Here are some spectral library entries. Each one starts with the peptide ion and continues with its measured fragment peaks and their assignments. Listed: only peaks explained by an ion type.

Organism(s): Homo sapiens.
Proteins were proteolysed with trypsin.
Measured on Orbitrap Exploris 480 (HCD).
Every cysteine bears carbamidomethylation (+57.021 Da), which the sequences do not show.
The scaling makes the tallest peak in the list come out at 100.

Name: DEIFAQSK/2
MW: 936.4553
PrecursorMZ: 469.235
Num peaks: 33
120.081 21 imm(F)
129.103 14 y1-H2O
130.087 5 y1-NH3
147.113 9 y1
191.118 4 int FA-CO
198.088 3 int QS-H2O
200.104 6 int AQ
216.098 4 int QS
216.134 4 y2-H2O
217.083 87 a2
219.114 5 int FA
233.166 11 int IF-CO
234.146 27 y2
245.077 87 b2
261.160 9 int IF
287.136 4 int AQS
290.659 3 y5^2
332.197 4 int IFA
344.194 12 y3-H2O
345.177 17 y3-NH3
347.172 10 int FAQ
358.162 6 b3
362.204 13 y3
415.231 2 y4-H2O
433.241 47 y4
434.204 4 int FAQS
460.257 2 int IFAQ
562.299 6 y5-H2O
563.286 2 y5-NH3
580.310 100 y5
676.372 2 y6-NH3
693.394 50 y6
774.325 7 b7-NH3
Posterior probability: 99%

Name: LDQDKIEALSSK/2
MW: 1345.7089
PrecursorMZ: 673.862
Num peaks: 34
129.103 100 y1-H2O
130.087 55 y1-NH3
147.113 78 y1
201.124 28 a2
216.135 26 y2-H2O
229.119 31 b2
234.146 80 y2
244.094 35 int DQ
321.178 91 y3
357.178 16 b3
359.120 17 int DQD
434.263 21 y4
472.205 23 b4
505.300 36 y5
550.802 60 y10-H2O^2
551.296 80 y10-NH3^2
559.807 46 y10^2
600.300 27 b5
616.335 13 y6-H2O
617.321 95 y11^2
634.343 81 y6
664.858 37 prec-H2O^2
695.379 13 b6-H2O
713.384 32 b6
747.425 97 y7
842.426 29 b7
875.521 67 y8
913.463 50 b8
990.549 78 y9
1026.550 26 b9
1101.584 17 y10-NH3
1113.580 19 b10
1118.615 20 y10
1233.627 18 y11
Posterior probability: 99%